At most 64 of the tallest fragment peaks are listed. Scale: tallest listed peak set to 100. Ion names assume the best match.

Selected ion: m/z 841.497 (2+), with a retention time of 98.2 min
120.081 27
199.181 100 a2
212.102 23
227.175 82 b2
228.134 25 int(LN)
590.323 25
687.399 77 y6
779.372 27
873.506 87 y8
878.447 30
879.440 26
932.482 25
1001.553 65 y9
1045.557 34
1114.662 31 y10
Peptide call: LILNNLQSVLADLQK
Match confidence: highly likely, 90%
Theoretical neutral mass: 1680.9774 Da
Matched intensity: 68%
Backbone bonds with an ion: 5 of 14
From protein: Dynein axonemal heavy chain 6 (DNAH6, Q9C0G6)
Measured neutral mass: 1680.979 Da

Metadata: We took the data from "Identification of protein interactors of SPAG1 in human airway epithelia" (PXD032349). The sample was sourced from Homo sapiens. The protease used was trypsin. Instrument and fragmentation method: Q Exactive HF, HCD.